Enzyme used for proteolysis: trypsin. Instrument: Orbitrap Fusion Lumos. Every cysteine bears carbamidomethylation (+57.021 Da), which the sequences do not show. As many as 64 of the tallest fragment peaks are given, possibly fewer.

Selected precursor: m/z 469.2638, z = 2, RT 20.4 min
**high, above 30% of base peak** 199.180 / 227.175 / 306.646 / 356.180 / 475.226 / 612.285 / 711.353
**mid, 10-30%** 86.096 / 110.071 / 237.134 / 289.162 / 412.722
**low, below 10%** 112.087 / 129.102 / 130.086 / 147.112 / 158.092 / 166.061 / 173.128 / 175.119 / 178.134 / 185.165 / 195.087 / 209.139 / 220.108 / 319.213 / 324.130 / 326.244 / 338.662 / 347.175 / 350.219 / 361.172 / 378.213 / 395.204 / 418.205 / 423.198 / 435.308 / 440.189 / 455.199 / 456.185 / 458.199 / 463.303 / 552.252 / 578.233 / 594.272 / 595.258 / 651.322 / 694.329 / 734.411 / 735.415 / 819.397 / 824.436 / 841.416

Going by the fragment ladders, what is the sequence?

A precursor at m/z 469.2638 with charge 2+ means a neutral mass of 936.513 Da.

Reading from the C-terminal end, the y series starts at water plus a proton (19.018):
y1 175.119: +156.101 = R
y? 289.162: +114.043 = maybe N, or G + G
y? 418.205: +129.043 = E
y? 475.226: +57.021 = G
y? 612.285: +137.059 = H
y? 711.353: +99.068 = V
y? 824.436: +113.083 = L/I
Step from the final y ion to the whole peptide (MH+): 113.08 = L/I

b ions, from the N-terminus, starting at a proton (1.007):
b2 227.175: +226.168 = maybe L/I + L/I
b3 326.244: +99.069 = V
b4 463.303: +137.059 = H

Partial sequence: LLVHGE<114.043>R. Leu and Ile weigh the same, so both are written L.

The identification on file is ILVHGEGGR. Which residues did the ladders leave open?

GG accounts for the 114.043 gap (calc. 114.043).
Total: 936.514 Da calculated, 936.513 Da from the precursor.

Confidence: firm
Peak assignments:
mz,ion
175.119,y1+
289.162,y3+
418.205,y4+
475.226,y5+
612.285,y6+
306.646,y6++
711.353,y7+
356.180,y7++
824.436,y8+
412.722,y8++
227.175,b2+
326.244,b3+
463.303,b4+
158.092,y1-NH3+
458.199,y5-NH3+
594.272,y6-H2O+
595.258,y6-NH3+
694.329,y7-NH3+
347.175,y7-H2O++
199.180,a2+
435.308,a4+
195.087,internal HG
209.139,internal VH-CO
237.134,internal VH
324.130,internal HGE
350.219,internal LVH
423.198,internal VHGE
86.096,immonium L/I
110.071,immonium H
112.087,immonium R-NH3